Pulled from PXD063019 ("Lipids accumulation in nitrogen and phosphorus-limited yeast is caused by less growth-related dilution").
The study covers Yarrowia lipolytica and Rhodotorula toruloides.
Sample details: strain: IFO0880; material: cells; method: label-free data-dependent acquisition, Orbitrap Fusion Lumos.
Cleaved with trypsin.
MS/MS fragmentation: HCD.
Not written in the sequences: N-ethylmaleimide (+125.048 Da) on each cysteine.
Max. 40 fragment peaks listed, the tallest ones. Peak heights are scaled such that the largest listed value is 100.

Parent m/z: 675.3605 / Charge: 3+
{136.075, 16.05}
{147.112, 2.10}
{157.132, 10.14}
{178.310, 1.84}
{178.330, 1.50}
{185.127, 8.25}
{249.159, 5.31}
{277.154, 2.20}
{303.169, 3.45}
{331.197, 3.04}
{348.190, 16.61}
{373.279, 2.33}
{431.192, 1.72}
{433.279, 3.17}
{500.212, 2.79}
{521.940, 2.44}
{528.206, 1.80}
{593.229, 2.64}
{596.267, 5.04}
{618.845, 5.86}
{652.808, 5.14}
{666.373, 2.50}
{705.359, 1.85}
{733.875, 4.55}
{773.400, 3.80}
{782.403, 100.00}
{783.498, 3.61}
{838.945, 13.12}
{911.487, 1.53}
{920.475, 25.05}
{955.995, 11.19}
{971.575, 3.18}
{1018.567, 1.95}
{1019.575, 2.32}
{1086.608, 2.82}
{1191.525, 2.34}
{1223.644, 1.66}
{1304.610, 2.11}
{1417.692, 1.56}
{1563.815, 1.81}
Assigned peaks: 147.112 (y1+ +K), 373.279 (y3+ +LL), 783.498 (y7+), 971.575 (y9+ +ST), 1086.608 (y10+ +D), 705.359 (y13++ +GEH), 733.875 (y14++ +G), 1563.815 (y15+ +P), 782.403 (y15++), 838.945 (y16++ +L), 920.475 (y17++ +Y), 955.995 (y18++ +A), 185.127 (b2+ +LA), 348.190 (b3+ +Y), 773.400 (y15-H2O++), 157.132 (a2+), 249.159 (int YL-CO), 277.154 (int YL), 593.229 (int PGGEHD), 136.075 (imm Y)
Best candidate: LAYLPGGEHDSTPALELLK
Estimated probability: 99%
Modifications: none
Explained intensity: 81%
Precursor neutral mass: 2023.060 Da
Order taken from the database: G7-H9, S11-T12, P13-E16